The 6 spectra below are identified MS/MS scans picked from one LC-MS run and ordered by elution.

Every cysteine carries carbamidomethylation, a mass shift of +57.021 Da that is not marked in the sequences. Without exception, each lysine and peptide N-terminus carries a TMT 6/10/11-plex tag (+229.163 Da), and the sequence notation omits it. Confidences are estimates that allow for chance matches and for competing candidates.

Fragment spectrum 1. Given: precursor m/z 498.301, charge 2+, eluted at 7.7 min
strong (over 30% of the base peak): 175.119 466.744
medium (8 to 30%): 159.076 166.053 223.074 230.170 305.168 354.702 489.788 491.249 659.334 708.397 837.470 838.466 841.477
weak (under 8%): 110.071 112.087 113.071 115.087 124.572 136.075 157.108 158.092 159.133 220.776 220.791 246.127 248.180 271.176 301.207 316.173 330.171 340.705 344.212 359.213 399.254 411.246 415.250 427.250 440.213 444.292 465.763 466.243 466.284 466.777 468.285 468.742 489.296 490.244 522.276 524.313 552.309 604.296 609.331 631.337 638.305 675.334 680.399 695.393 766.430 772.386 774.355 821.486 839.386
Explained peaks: 110.071 is imm H; 112.087 is imm R-NH3; 157.108 is y1-H2O; 158.092 is y1-NH3; 175.119 is y1; 230.170 is cleaved tag; 271.176 is y2-NH3; 301.207 is b1; 305.168 is b4++; 354.702 is b5++; 411.246 is b6++; 415.250 is b2; 444.292 is y4; 489.296 is precursor-H2O++; 489.788 is precursor-NH3++; 524.313 is a3; 552.309 is b3; 609.331 is b4; 680.399 is a5; 695.393 is y6; 708.397 is b5; 821.486 is b6
What it could be:
* ANHGVLR [98%]
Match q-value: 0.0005

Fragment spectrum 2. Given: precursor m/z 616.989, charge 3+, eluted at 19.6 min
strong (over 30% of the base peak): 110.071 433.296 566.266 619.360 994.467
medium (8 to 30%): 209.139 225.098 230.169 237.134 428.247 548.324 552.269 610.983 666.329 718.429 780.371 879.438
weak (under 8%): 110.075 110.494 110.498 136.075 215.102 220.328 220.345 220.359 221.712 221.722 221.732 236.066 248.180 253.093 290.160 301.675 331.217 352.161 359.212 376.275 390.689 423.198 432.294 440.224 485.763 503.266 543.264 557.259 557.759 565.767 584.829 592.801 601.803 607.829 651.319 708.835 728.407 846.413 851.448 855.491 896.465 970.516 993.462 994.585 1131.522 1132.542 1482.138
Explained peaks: 110.071 is imm H; 136.075 is imm Y; 209.139 is internal-HV-CO; 215.102 is internal-VD; 225.098 is internal-DH-CO; 230.169 is cleaved tag; 237.134 is internal-HV; 253.093 is internal-DH; 331.217 is a1; 352.161 is internal-VDH; 359.212 is b1; 376.275 is y1; 423.198 is internal-DHVA; 428.247 is y6++; 433.296 is y2; 485.763 is y7++; 503.266 is b3; 548.324 is y3; 557.259 is b8-H2O++; 557.759 is b8-H2O++ M+1; 566.266 is b8++; 610.983 is precursor-H2O+++; 619.360 is y4; 651.319 is b10++; 666.329 is b4; 708.835 is b11++; 718.429 is y5; 780.371 is b5; 851.448 is a6; 855.491 is y6; 879.438 is b6; 970.516 is y7; 994.467 is b7; 1131.522 is b8
What it could be:
* ESGYNVDHVADGK [99%]
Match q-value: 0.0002
Source protein: DNA-binding response regulator (DQK91_11650, A0A6P1ZIN5)

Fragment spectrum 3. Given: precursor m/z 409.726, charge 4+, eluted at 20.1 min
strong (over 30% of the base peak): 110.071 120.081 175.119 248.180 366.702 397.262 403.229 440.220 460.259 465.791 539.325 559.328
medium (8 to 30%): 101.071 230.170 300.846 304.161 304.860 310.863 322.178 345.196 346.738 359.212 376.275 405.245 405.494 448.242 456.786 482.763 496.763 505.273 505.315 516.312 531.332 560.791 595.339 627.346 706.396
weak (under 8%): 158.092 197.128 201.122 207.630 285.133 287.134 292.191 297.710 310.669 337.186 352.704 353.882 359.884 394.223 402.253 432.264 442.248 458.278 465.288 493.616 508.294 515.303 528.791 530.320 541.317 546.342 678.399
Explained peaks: 101.071 is imm Q; 110.071 is imm H; 158.092 is y1-NH3; 175.119 is y1; 230.170 is cleaved tag; 287.134 is y2-NH3; 304.161 is y2; 345.196 is b1; 366.702 is b4++; 403.229 is y3; 440.220 is b5++; 458.278 is b2; 496.763 is b6++; 516.312 is y4; 560.791 is b7++; 595.339 is b3; 627.346 is y5-NH3
What it could be:
* DIHHM[Oxidation]IQIVER [99%]
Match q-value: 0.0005
Source protein: NADH-quinone oxidoreductase subunit D (DQK91_08940, A0A6P1ZI24)

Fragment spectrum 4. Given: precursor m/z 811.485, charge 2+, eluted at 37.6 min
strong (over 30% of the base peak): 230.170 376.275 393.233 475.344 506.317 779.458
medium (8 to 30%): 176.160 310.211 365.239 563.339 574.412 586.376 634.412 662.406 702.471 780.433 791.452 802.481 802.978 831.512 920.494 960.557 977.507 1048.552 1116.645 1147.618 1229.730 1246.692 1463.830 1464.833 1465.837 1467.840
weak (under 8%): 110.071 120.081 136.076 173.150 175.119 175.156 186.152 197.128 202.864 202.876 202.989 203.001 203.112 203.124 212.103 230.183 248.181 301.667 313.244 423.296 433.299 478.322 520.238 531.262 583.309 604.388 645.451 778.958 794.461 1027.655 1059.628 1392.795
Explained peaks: 136.076 is imm Y; 230.170 is cleaved tag; 365.239 is a1; 376.275 is y1; 393.233 is b1; 475.344 is y2; 478.322 is a2; 506.317 is b2; 563.339 is b3; 574.412 is y3; 634.412 is a4; 645.451 is y4; 662.406 is b4; 702.471 is y5; 791.452 is b5; 802.481 is precursor-H2O++; 802.978 is precursor-H2O++ M+1; 831.512 is y6; 920.494 is b6; 960.557 is y7; 977.507 is b7; 1048.552 is b8; 1059.628 is y8; 1116.645 is y9; 1147.618 is b9; 1229.730 is y10; 1246.692 is b10
What it could be:
* YLGVEEGAVVK [99%]
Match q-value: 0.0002

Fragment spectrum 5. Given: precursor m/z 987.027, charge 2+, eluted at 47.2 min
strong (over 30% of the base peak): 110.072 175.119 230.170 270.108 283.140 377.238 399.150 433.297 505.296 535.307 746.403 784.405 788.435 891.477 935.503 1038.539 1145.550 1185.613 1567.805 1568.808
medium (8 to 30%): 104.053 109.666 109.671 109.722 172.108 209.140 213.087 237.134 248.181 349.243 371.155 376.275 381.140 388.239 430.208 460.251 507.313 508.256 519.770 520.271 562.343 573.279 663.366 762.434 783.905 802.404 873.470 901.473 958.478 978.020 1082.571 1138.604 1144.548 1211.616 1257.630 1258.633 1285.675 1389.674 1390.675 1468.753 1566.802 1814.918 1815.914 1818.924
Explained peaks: 230.170 is cleaved tag; 349.243 is a1; 376.275 is y1; 377.238 is b1; 433.297 is y2; 505.296 is b2; 562.343 is y3; 663.366 is b4; 762.434 is b5; 788.435 is y5; 873.470 is b6-H2O; 891.477 is b6; 935.503 is y6; 978.020 is precursor-H2O++; 1038.539 is b7; 1082.571 is y7; 1185.613 is b8; 1211.616 is y8; 1468.753 is y11
What it could be:
* FQGTVEFFPEEGK [99%]
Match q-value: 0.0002
Probably mixed in: GTFPNPDGELMPGQFVHVNVEGVER (3+, m/z 985.50): 175.119 is y1; 388.239 is b2; 460.251 is y4; 535.307 is b3; 746.403 is b5; 802.404 is y7; 901.473 is y8; 958.478 is b7; 1144.548 is b9; 1257.630 is b10; 1566.802 is y14

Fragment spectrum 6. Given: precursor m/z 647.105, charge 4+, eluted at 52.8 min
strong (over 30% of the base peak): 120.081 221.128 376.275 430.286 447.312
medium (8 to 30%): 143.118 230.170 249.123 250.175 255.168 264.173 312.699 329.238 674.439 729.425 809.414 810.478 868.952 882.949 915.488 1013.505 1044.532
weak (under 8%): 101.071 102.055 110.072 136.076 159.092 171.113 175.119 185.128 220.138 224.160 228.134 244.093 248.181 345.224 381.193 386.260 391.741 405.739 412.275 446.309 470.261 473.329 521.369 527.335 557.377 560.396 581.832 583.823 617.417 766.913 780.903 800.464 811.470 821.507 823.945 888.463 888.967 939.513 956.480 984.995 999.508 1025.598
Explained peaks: 101.071 is imm Q; 102.055 is imm E; 110.072 is imm H; 120.081 is imm F; 143.118 is internal-GL-CO; 159.092 is imm W; 171.113 is internal-GL; 185.128 is internal-LA; 224.160 is y2++; 228.134 is internal-NL; 230.170 is cleaved tag; 244.093 is internal-EN; 329.238 is b1; 376.275 is y1; 381.193 is internal-PPW; 412.275 is b2-H2O; 430.286 is b2; 447.312 is y2; 527.335 is b3; 560.396 is y3; 581.832 is y9++; 617.417 is y4; 674.439 is y5; 780.903 is b11++; 809.414 is b12++; 810.478 is b5; 821.507 is y6; 823.945 is y13++; 882.949 is b13++; 888.463 is y14++; 888.967 is y14++ M+1; 939.513 is b6; 956.480 is b14++; 984.995 is b15++; 1013.505 is b16++; 1025.598 is y8
What it could be:
* VTPPWENLQEHGFFGGLAK [99%]
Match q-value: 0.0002
Source protein: Yip1 domain-containing protein (DQK91_00285, A0A6P1ZKS0)

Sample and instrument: The sample derives from Oceanidesulfovibrio marinus. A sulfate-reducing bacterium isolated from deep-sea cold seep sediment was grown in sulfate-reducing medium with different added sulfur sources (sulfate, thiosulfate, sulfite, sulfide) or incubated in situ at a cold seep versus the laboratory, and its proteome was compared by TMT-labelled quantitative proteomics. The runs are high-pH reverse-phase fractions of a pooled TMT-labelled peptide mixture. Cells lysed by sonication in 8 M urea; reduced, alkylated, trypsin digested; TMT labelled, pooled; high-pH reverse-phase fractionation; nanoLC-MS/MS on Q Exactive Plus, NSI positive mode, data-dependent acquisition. Enzyme: trypsin. Tandem mass spectra were obtained on Q Exactive Plus by means of HCD fragmentation.